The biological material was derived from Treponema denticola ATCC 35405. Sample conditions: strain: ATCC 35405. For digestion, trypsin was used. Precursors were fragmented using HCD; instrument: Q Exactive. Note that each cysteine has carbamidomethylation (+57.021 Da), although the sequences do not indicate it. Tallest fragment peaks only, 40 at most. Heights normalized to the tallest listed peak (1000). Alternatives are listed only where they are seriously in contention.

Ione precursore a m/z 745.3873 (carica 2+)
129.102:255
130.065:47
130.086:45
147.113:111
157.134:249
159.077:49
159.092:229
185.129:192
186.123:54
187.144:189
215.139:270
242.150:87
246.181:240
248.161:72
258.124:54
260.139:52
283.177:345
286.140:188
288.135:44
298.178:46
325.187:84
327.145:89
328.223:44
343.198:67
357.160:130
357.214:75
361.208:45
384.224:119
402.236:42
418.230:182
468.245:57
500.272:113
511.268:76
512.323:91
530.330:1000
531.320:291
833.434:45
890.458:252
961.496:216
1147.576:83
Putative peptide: ALGTWAGSTDPGKTK [99%]
Formula: C65H104N18O22
Theoretical neutral mass: 1488.7573 Da
Mass error: +1.9 ppm
Matched intensity: 65%
Bond coverage: 9 of 14
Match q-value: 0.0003
Source protein: Galactose/glucose-binding lipoprotein (mglB, Q73KK1)
Residues: 127-141
Organism: Treponema denticola
Ion assignments: 129.102 y1-18, 130.086 y1-17, 147.113 y1, 157.134 a2, 159.077 int. GT, 159.092 Imm-W, 185.129 b2, 186.123 int. GK, 242.150 b3, 248.161 y2, 258.124 int. WA, 260.139 int. TW-28, 283.177 int. PGK, 288.135 int. TW, 325.187 b4-18, 343.198 b4, 384.224 int. PGKT, 511.268 b5-18, 512.323 y5-18, 530.330 y5, 833.434 y8, 890.458 y9, 961.496 y10, 1147.576 y11